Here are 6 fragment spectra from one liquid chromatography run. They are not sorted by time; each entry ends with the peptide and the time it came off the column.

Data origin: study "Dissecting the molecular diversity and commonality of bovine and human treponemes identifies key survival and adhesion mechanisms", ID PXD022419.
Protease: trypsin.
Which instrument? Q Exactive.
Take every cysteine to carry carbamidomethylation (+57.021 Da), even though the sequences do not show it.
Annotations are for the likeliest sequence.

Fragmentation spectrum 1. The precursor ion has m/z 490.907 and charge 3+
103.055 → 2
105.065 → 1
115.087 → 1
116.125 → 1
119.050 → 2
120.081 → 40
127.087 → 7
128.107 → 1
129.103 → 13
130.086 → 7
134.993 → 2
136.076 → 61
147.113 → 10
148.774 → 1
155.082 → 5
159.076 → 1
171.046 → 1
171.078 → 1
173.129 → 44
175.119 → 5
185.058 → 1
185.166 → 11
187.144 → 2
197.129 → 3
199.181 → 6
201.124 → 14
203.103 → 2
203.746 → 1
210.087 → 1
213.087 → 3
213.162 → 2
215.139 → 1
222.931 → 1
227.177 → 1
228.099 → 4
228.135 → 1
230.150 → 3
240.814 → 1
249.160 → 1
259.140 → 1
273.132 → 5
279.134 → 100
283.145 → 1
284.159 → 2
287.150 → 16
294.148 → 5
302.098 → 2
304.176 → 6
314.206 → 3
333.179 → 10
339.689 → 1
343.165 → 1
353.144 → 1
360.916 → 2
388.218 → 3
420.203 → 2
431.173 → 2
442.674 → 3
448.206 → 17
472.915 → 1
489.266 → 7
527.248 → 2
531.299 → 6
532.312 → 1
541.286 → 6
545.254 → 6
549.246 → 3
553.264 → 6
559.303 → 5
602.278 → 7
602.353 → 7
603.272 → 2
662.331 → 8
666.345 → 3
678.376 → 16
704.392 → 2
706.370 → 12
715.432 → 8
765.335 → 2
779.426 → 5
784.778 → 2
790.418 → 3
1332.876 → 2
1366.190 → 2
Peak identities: 120.081 imm. F; 129.103 y1-H2O; 130.086 y1-NH3; 136.076 imm. Y; 147.113 y1; 273.132 y5^2; 287.150 b2-NH3; 302.098 int(N(+0.98)GE); 304.176 b2; 333.179 y3; 431.173 y4-NH3; 448.206 y4; 527.248 y5-H2O; 541.286 b5-H2O; 545.254 y5; 559.303 b5; 602.278 y6; 662.331 y12^2; 678.376 a6; 706.370 b6; 765.335 y7
Plausible peptides:
#1 FRPGTFYGPN(+0.98)GEK, secure, 99%
Retention time: 38.8 min

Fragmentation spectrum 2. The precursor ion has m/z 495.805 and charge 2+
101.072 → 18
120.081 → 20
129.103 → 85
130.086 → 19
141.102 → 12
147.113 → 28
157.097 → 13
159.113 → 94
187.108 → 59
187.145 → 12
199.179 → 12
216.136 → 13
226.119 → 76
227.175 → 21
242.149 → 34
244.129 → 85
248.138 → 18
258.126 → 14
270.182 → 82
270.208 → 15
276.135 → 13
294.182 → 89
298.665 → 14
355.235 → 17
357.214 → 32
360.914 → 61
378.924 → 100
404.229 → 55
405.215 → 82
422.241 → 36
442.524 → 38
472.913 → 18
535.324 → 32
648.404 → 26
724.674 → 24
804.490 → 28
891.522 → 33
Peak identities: 101.072 imm. Q; 120.081 imm. F; 129.103 y1-H2O; 130.086 y1-NH3; 147.113 y1; 157.097 int(GV); 159.113 a2; 187.108 b2; 199.179 int(LI-CO); 216.136 a3; 226.119 b3-H2O; 227.175 int(LI); 242.149 int(IQ); 244.129 b3; 248.138 int(QF-CO); 270.182 int(GVL); 276.135 int(QF); 294.182 y2; 355.235 int(LIQ); 357.214 int(SGVL); 404.229 y3-H2O; 405.215 y3-NH3; 422.241 y3; 535.324 y4; 648.404 y5; 804.490 y7; 891.522 y8
Plausible peptides:
#1 VSGVLIQFK, secure, 99%
Retention time: 50.6 min

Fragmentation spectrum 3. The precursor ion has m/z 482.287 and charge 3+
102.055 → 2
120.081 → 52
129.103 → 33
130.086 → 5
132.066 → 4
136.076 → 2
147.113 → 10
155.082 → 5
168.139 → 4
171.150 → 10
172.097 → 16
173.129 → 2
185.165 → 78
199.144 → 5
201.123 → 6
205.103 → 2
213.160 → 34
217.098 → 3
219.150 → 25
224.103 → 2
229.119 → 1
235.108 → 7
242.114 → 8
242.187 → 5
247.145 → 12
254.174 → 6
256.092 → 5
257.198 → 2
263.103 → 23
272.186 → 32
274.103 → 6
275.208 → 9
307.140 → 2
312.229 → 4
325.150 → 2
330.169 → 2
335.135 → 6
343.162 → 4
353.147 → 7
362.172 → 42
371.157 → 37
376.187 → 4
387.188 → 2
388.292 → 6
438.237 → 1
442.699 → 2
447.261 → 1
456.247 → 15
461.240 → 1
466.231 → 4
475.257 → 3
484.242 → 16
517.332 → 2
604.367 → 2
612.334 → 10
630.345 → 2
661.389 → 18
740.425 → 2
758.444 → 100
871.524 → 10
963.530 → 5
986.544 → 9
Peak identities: 102.055 imm. E; 120.081 imm. F; 129.103 y1-H2O; 130.086 y1-NH3; 147.113 y1; 155.082 int(PG); 171.150 int(VV-CO); 185.165 a2; 199.144 int(VV); 201.123 int(DL-CO); 213.160 b2; 219.150 int(VF-CO); 224.103 int(PGS-H2O); 229.119 int(DL); 235.108 int(FD-CO); 242.114 int(PGS); 242.187 int(IK); 247.145 int(VF); 256.092 int(GSE-H2O); 257.198 y2-H2O; 263.103 int(FD); 274.103 int(GSE); 275.208 y2; 312.229 b3; 330.169 int(SEI); 362.172 int(VFD); 371.157 int(PGSE); 376.187 int(FDL); 387.188 int(GSEI); 388.292 y3; 461.240 int(VVFD); 475.257 int(VFDL); 484.242 int(PGSEI); 517.332 y4; 604.367 y5; 612.334 int(PGSEIK); 661.389 y6; 740.425 y7-H2O; 758.444 y7; 871.524 y8; 986.544 y9
Plausible peptides:
#1 LVVFDLPGSEIKK, secure, 99%
Retention time: 53.6 min

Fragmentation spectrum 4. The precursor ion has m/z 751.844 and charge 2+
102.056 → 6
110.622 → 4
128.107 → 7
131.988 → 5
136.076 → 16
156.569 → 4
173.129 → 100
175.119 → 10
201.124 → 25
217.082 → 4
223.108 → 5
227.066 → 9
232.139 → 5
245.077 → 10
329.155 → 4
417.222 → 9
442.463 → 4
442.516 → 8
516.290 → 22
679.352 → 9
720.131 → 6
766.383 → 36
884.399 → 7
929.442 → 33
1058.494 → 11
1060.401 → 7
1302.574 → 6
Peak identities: 102.056 imm. E; 136.076 imm. Y; 173.129 a2; 175.119 y1; 201.124 b2; 217.082 int(ED-CO); 227.066 int(ED-H2O); 232.139 y2; 245.077 int(ED); 329.155 y3-NH3; 417.222 y4; 516.290 y5; 679.352 y6; 766.383 y7; 929.442 y8; 1058.494 y9; 1302.574 y11
Plausible peptides:
#1 SIEDEYSYVANGR, secure, 99%
Retention time: 47.3 min

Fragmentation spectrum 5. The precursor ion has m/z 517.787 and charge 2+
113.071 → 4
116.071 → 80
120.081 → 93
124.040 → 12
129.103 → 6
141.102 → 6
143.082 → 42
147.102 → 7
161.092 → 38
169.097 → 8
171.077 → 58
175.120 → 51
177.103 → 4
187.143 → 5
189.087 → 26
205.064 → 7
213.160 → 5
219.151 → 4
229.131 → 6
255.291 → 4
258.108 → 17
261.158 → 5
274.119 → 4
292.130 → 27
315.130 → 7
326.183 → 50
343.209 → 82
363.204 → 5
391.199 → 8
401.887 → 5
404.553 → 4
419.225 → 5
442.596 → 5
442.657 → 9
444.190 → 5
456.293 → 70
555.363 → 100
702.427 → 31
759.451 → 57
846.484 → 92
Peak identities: 120.081 imm. F; 141.102 int(PA-CO); 161.092 a2; 169.097 int(PA); 171.077 b2-H2O; 175.120 y1; 189.087 b2; 213.160 int(VI); 229.131 y2-NH3; 258.108 b3-H2O; 274.119 int(SGF-H2O); 292.130 int(SGF); 315.130 b4-H2O; 326.183 y3-NH3; 343.209 y3; 391.199 int(SGFV); 456.293 y4; 555.363 y5; 702.427 y6; 759.451 y7; 846.484 y8
Plausible peptides:
#1 STSGFVIPAR, secure, 99%
Retention time: 41.7 min

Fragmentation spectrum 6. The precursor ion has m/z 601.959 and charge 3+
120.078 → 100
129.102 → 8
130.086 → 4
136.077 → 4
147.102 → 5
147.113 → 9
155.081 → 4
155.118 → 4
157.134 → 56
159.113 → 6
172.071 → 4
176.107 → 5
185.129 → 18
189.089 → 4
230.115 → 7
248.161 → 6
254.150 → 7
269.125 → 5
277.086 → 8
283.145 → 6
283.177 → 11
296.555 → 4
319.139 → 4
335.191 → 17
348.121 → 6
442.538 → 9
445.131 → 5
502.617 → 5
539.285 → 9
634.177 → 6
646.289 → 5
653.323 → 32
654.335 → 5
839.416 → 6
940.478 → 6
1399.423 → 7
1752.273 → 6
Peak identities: 120.078 imm. F; 129.102 y1-H2O; 130.086 y1-NH3; 147.113 y1; 157.134 a2; 172.071 int(NG); 185.129 b2; 189.089 int(TS); 248.161 y2; 277.086 int(M(+15.99)E); 319.139 int(NGF); 335.191 y3; 348.121 int(M(+15.99)EA); 539.285 y5; 646.289 b6; 653.323 y6; 839.416 y8; 940.478 y9
Plausible peptides:
#1 AIANM(+15.99)EAFTSVNGFSTK, secure, 99%
Retention time: 49.8 min